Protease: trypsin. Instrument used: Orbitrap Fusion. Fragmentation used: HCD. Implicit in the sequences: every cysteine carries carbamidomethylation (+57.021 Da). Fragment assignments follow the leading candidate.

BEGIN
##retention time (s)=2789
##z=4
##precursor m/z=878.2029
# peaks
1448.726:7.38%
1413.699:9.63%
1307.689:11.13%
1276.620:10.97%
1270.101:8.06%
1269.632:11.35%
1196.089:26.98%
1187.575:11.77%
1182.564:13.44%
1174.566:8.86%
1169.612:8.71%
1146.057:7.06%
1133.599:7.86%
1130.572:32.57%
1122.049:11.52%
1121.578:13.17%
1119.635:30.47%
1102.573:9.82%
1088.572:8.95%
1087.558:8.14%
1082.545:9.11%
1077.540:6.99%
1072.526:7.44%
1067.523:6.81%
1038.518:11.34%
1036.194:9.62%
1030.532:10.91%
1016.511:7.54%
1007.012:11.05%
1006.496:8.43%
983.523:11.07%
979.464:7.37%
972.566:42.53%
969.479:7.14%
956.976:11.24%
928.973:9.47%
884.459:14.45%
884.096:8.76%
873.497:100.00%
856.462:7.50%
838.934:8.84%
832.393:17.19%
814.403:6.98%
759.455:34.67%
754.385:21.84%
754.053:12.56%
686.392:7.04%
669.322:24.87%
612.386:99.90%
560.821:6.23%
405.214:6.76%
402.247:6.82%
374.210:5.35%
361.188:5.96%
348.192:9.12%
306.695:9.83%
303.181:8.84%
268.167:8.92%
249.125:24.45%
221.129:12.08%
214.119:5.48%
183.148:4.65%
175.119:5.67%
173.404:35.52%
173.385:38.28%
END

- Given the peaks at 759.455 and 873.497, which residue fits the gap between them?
  Subtraction gives 114.042, which matches the residue mass of asparagine (N) (114.043).

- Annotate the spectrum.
    873.497 y(7)
  612.386 y(5)
  972.566 y(8)
  759.455 y(6)
  1130.572 b(22)^2
  1119.635 y(9)
  1196.089 b(23)^2
  249.125 b(2)
  1121.578 b(22)-H2O^2
  221.129 a(2)
  1187.575 b(23)-NH3^2
  1122.049 b(22)-NH3^2
  1269.632 b(24)^2
  1307.689 y(11)
  306.695 y(5)^2
  348.192 b(3)
  268.167 internal-GPL
  303.181 y(2)
  838.934 b(16)^2
  1133.599 y(19)^2
  856.462 y(7)-NH3
  969.479 b(10)-H2O
  686.392 b(7)
  402.247 y(3)
  405.214 b(4)
  361.188 internal-FVN
  175.119 y(1)
  214.119 internal-VN

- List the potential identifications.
  TFVGPLADDASVAYLRPETAQGMFVNFPLVQR
How sure: 99%
Other possibilities: none close

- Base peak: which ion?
  m/z 873.497 corresponds to y(7), i.e. the last 7 residues (NFPLVQR), charge 1+.

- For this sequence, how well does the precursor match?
  The mass error is +0.3 ppm, as the calculated m/z is 878.2026.